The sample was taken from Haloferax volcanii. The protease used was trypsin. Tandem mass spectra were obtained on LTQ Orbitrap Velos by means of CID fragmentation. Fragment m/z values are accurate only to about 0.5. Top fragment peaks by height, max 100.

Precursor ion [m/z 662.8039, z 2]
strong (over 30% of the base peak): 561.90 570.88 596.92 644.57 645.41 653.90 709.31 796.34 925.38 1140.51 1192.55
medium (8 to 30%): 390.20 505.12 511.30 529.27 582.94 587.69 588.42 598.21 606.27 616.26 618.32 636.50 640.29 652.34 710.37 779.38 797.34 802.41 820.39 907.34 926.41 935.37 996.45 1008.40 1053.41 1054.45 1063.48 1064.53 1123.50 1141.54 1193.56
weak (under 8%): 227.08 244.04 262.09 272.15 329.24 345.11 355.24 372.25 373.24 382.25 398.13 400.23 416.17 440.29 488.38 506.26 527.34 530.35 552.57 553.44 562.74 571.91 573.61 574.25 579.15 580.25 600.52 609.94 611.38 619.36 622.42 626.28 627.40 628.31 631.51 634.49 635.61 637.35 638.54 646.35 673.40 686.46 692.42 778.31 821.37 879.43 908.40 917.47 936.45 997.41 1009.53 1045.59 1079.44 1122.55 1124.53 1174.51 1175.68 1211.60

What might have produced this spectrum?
{"LASGAESGFDKEN": "firm, 99%"}

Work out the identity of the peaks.
y_2 (262.09); b_3 (272.15); b_4 (329.24); b_5-H2O (382.25); y_3 (390.20); b_5 (400.23); y_4 (505.12); y_4 isotope (506.26); b_6-H2O (511.30); b_6 (529.27); b_6 isotope (530.35); y_11-H2O++ (561.90); y_11++ (570.88); b_12++ (596.92); b_7-H2O (598.21); y_12++ (606.27); b_7 (616.26); y_5 (652.34); precursor-H2O++ (653.90); b_8 (673.40); y_6 (709.31); y_6 isotope (710.37); y_7-H2O (778.31); y_7-NH3 (779.38); y_7 (796.34); y_7 isotope (797.34); b_9-H2O (802.41); b_9 (820.39); b_9 isotope (821.37); y_8-H2O (907.34); b_10-H2O (917.47); y_8 (925.38); y_8 isotope (926.41); b_10 (935.37); b_10 isotope (936.45); y_9 (996.45); y_9 isotope (997.41); y_10 (1053.41); y_10 isotope (1054.45); b_11 (1063.48); b_11 isotope (1064.53); y_11-H2O (1122.55); y_11-NH3 (1123.50); y_11-NH3 isotope (1124.53); y_11 (1140.51); y_11 isotope (1141.54); b_12-H2O (1174.51); b_12-H2O isotope (1175.68); b_12 (1192.55); b_12 isotope (1193.56); y_12 (1211.60)